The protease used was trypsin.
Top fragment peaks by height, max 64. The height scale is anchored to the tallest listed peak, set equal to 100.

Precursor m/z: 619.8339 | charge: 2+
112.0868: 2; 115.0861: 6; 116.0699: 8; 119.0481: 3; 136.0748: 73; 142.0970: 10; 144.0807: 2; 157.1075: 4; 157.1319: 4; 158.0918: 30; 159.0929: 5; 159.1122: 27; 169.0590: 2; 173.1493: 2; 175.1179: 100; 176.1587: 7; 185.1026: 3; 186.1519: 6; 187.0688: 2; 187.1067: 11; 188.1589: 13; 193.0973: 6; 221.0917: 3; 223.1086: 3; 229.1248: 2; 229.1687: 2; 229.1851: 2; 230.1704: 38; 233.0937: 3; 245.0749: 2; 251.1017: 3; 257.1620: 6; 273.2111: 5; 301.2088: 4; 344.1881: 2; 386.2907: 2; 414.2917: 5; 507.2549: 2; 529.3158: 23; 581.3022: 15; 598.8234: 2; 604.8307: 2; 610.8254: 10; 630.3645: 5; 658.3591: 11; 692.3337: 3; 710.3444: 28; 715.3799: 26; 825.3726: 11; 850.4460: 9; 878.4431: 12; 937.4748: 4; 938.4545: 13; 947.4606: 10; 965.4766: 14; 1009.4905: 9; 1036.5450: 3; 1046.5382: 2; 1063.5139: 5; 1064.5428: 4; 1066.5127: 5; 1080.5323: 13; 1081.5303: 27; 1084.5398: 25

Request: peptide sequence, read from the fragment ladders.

The precursor m/z of 619.8339 at charge 2+ translates to a neutral mass of 1237.653 Da.

Series: y; read from: C-terminus; start: water plus a proton (19.018):
y1 175.1179: +156.1001 = R
y 581.3022: +406.1843 = an unassigned stretch
y 710.3444: +129.0422 = E
y 825.3726: +115.0282 = D
y 938.4545: +113.0819 = L/I
MH+ - last y ion: 300.21 = A with the terminal +229.16

The b-ion series, read from the N-terminus, with a start of 1.007 (one proton):
b1 301.2088: +300.2015 = A with the terminal +229.16
b2 414.2917: +113.0829 = L/I
b3 529.3158: +115.0241 = D
b4 658.3591: +129.0433 = E
b5 715.3799: +57.0208 = G
b6 878.4431: +163.0632 = Y
b7 965.4766: +87.0335 = S
b8 1064.5428: +99.0662 = V
Gap between the last b ion and the whole peptide (MH+, less water): 156.11 = R

So the match is (tmt)-ALDEGYSVR, and its mass works out to 1237.651 Da. Caveat: nothing in these steps tells L from I.

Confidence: 99%
Fragment ions: 112.0868 (imm(R-17)), 136.0748 (imm(Y)), 157.1075 (y1-18), 158.0918 (y1-17), 159.0929 (y1-17+i), 159.1122 (int. SV-28), 169.0590 (int. EG-18), 175.1179 (y1), 187.0688 (int. EG), 187.1067 (int. SV), 193.0973 (int. GY-28), 221.0917 (int. GY), 223.1086 (int. YS-28), 230.1704 (cleaved tag), 233.0937 (int. YS-18), 245.0749 (int. DE), 251.1017 (int. YS), 257.1620 (y2-17), 273.2111 (a1), 301.2088 (b1), 344.1881 (y3-17), 414.2917 (b2), 507.2549 (y4-17), 529.3158 (b3), 581.3022 (y5), 610.8254 (prec-18^2), 630.3645 (a4), 658.3591 (b4), 692.3337 (y6-18), 710.3444 (y6), 715.3799 (b5), 825.3726 (y7), 850.4460 (a6), 878.4431 (b6), 937.4748 (a7), 938.4545 (y8), 947.4606 (b7-18), 965.4766 (b7), 1036.5450 (a8), 1046.5382 (b8-18), 1064.5428 (b8)